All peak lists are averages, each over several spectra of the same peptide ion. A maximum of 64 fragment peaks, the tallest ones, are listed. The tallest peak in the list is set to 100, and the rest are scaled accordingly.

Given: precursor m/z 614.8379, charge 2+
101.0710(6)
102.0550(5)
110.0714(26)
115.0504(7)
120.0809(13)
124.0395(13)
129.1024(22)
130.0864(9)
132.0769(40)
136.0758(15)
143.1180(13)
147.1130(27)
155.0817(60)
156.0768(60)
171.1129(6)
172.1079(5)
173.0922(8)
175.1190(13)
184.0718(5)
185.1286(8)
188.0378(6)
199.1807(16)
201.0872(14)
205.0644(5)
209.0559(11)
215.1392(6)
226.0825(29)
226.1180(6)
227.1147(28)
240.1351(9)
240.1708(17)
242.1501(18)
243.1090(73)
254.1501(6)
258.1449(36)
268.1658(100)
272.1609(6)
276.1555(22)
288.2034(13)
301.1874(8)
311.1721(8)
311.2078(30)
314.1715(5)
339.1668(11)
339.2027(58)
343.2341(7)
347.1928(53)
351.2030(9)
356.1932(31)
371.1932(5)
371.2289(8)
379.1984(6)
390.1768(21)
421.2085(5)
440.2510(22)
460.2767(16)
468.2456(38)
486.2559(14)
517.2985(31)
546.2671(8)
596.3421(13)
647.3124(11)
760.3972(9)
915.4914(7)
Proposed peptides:
- NQLIITGVYAH, 0.99
Modified residues: none | Matched intensity: 33% | Protein: Enterobactin synthase component B (entB, P0ADI4) | Position in protein: 144-154 | Organism: Escherichia coli
Assigned peaks:
| m/z | ion |
|---|---|
| 156.08 | y1 +H |
| 227.11 | y2 +A |
| 390.18 | y3 +Y |
| 546.27 | y5 +GV |
| 647.31 | y6 +T |
| 760.40 | y7 +I |
| 243.11 | b2 +NQ |
| 356.19 | b3 +L |
| 226.08 | b2-NH3 |
| 339.17 | b3-NH3 |
| 240.14 | TGV-H2O internal |
| 254.15 | ITG-H2O internal |
| 258.14 | TGV internal |
| 272.16 | ITG internal |
| 371.23 | ITGV internal |
| 421.21 | TGVY internal |
| 101.07 | imm(Q) |
| 110.07 | imm(H) |
| 136.08 | imm(Y) |

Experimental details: The biological source of the sample is Escherichia coli. Ions fragmented via HCD.